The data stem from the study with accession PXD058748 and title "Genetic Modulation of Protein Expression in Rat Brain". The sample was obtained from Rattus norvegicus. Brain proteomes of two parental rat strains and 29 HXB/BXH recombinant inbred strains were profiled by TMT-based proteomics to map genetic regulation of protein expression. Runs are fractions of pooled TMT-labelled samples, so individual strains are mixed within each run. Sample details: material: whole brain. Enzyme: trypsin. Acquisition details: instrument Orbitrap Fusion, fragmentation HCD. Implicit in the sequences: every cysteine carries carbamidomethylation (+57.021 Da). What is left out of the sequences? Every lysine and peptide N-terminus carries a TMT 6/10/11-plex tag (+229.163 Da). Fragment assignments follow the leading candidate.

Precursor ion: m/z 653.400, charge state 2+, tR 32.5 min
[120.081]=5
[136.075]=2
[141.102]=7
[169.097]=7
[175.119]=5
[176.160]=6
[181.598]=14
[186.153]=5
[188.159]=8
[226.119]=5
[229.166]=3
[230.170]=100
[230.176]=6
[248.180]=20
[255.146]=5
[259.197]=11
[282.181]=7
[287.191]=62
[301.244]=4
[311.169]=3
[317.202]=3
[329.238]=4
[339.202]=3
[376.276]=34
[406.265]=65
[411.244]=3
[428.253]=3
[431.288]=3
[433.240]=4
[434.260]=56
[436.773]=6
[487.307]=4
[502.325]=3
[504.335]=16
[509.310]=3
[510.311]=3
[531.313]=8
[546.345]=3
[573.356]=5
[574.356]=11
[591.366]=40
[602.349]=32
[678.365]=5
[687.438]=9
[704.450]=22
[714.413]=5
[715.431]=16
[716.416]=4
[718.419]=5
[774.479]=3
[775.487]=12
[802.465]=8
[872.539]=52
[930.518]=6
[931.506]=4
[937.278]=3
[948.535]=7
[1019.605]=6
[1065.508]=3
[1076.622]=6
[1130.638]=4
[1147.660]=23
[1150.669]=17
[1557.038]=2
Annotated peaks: [(376.276, "y1"), (504.335, "y2"), (591.366, "y3"), (704.450, "y4"), (775.487, "y5"), (872.539, "y6"), (436.773, "y6^2"), (1019.605, "y7"), (510.311, "y7^2"), (287.191, "b1"), (434.260, "b2"), (531.313, "b3"), (602.349, "b4"), (715.431, "b5"), (802.465, "b6"), (930.518, "b7"), (487.307, "y2-NH3"), (573.356, "y3-H2O"), (259.197, "a1"), (406.265, "a2"), (574.356, "a4"), (687.438, "a5"), (141.102, "int PA-CO"), (169.097, "int PA"), (282.181, "int PAL"), (120.081, "imm F"), (230.170, "cleaved tag")]
Proposed peptide: GFPALSQK, probability 0.99
Chemical formula: C55[13C]8H102N12[15N]2O15
Calculated mass: 1304.7858 Da
Intensity explained: 75%
Residues whose order the peaks leave open: none